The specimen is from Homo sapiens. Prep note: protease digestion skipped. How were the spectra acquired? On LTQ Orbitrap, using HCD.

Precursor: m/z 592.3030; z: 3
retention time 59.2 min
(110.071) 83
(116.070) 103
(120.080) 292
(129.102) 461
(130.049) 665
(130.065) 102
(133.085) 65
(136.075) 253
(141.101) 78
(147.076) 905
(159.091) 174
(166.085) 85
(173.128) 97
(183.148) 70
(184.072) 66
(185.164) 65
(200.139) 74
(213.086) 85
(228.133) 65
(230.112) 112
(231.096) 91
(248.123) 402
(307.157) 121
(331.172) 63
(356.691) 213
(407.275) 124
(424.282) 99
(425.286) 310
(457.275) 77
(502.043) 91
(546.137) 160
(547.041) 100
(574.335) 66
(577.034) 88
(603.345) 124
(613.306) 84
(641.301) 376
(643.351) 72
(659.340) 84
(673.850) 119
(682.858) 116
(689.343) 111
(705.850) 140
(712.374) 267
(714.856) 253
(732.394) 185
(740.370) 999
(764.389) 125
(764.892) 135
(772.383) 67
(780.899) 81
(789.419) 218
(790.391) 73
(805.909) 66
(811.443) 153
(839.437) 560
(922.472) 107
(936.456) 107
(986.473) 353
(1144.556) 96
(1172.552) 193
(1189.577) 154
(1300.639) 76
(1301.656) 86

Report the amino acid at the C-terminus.
Q, glutamine.

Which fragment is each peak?
y1 147.076
y2 248.123
y5 603.345
y6 789.419
y7 936.456
b3 331.172
b5 641.301
b6 740.370
b7 839.437
b8 986.473
b9 1172.552
b10 1300.639
b11++ 714.856
b12++ 764.389
y1-NH3 130.049
y2-H2O 230.112
y2-NH3 231.096
b8-CH4SO 922.472
b11-H2O++ 705.850
b13-H2O++ 805.909
a5 613.306
a6 712.374
a7 811.443
a9 1144.556
int QV-CO 200.139
int QV 228.133
int KQVT 457.275
imm. F 120.080
imm. Y 136.075
imm. W 159.091
b12++ 13C 764.892

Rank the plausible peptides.
SSRFYVVM(+15.99)WKQVTQ
ID confidence: very high, 99%
Also possible: -

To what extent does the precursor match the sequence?
With a calculated m/z of 592.3030, the error comes to 0.0 ppm.